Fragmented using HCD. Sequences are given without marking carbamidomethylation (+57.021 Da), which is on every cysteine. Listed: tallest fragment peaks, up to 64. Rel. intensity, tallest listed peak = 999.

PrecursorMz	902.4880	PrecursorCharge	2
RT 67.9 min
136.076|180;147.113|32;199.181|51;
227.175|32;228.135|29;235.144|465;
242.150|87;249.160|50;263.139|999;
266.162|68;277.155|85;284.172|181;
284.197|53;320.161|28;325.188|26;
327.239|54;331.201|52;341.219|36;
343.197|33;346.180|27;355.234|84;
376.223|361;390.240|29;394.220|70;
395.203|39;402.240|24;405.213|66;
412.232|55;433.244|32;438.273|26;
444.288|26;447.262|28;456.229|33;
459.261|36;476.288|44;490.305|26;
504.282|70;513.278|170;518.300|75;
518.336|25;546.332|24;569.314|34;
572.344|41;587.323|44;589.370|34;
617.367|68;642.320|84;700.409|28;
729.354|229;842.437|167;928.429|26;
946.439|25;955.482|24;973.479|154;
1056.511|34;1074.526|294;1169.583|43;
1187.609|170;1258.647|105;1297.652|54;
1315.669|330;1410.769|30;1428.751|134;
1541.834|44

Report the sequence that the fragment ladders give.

The neutral mass calculated from the precursor m/z 902.4880 and charge 2+ is 1802.961 Da.

y series read C-terminus first; origin at water plus a proton (19.018):
y1 147.113: +128.095 = K
y2 284.172: +137.059 = H
y3 412.232: +128.060 = Q
y4 513.278: +101.046 = T
y5 642.320: +129.042 = E
y6 729.354: +87.034 = S
y7 842.437: +113.083 = L/I
y8 973.479: +131.042 = M
y9 1074.526: +101.047 = T
y10 1187.609: +113.083 = L/I
y11 1258.647: +71.038 = A
y12 1315.669: +57.022 = G
y13 1428.751: +113.082 = L/I
y14 1541.834: +113.083 = L/I
From the end of the y ladder to the whole peptide (MH+): 262.13 = a gap that may be V + Y (this step gives no order)

b ladder as read from the N-terminus, with a proton (1.007) as the base:
b2 263.139: +262.132 = a gap that may be V + Y (this step gives no order)
b3 376.223: +113.084 = L/I
b5 546.332: +170.109 = a gap that may be A + V, or G + L/I (this step gives no order)
b6 617.367: +71.035 = A

These singly charged ions give only part of the sequence: [262.132]LLGALTMLSETQHK. Mass does not tell L from I, so L stands for either.

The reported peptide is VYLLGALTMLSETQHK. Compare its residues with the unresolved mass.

VY accounts for the 262.132 gap (calc. 262.132).
Calculated mass 1802.960 Da; observed 1802.961 Da.

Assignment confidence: high, 99%
Marked peaks: imm Y at 136.076, y_1+ at 147.113, LL-CO internal at 199.181, LL internal at 227.175, a_2+ at 235.144, LGA internal at 242.150, YL-CO internal at 249.160, b_2+ at 263.139, y_2-H2O+ at 266.162, YL internal at 277.155, y_2+ at 284.172, LLG internal at 284.197, GALT internal at 343.197, LTM internal at 346.180, LLGA internal at 355.234, b_3+ at 376.223, YLL internal at 390.240, y_3-H2O+ at 394.220, y_3-NH3+ at 395.203, y_3+ at 412.232, YLLG internal at 447.262, LTML internal at 459.261, y_4+ at 513.278, a_5+ at 518.336, b_5+ at 546.332, a_6+ at 589.370, b_6+ at 617.367, y_5+ at 642.320, y_6+ at 729.354, y_7+ at 842.437, y_8+ at 973.479, y_9-H2O+ at 1056.511, y_9+ at 1074.526, y_10+ at 1187.609, y_11+ at 1258.647, y_12-H2O+ at 1297.652, y_12+ at 1315.669, y_13+ at 1428.751, y_14+ at 1541.834